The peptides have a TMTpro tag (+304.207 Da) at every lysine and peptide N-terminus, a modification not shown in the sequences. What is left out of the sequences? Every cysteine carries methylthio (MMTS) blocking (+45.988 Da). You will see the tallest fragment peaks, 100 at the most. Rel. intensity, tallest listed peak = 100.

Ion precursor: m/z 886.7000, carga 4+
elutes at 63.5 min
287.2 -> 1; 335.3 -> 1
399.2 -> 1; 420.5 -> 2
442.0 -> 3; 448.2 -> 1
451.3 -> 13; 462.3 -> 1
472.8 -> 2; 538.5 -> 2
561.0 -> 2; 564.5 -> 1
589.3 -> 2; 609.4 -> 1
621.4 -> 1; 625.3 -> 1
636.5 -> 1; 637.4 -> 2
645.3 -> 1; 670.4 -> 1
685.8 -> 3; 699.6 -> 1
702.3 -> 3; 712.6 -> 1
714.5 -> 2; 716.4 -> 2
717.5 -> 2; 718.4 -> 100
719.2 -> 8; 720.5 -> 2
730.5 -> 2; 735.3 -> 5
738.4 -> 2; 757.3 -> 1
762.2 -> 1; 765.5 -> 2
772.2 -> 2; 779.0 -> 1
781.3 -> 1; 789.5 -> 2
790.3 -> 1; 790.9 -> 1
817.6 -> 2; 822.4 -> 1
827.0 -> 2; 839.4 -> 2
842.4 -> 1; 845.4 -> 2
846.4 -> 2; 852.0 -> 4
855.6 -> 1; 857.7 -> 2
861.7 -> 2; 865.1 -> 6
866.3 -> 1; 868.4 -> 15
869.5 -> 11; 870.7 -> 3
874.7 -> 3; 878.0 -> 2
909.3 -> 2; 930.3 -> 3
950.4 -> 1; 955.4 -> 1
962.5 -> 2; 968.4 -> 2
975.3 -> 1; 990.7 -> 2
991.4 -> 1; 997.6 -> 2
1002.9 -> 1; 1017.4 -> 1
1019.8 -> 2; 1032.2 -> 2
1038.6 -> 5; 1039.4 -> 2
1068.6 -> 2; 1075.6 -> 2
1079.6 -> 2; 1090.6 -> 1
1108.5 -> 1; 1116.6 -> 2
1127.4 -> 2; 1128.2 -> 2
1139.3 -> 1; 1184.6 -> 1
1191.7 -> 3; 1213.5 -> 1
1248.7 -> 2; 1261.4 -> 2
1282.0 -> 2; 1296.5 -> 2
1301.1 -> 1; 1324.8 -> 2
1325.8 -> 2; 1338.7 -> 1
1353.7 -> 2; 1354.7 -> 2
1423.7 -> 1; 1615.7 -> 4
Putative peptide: not identified
Observed mass: 3542.771 Da

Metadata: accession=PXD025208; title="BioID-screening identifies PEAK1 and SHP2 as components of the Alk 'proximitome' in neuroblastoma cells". Sample origin: Homo sapiens. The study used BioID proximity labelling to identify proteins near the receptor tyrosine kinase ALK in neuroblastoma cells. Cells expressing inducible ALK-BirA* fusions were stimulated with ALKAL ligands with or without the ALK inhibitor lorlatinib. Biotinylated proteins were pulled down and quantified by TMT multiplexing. Peptides were produced with trypsin as the protease. Precursors were fragmented using CID; instrument: Orbitrap Fusion Lumos. Low-resolution MS/MS; allow 0.5 m/z on fragment masses.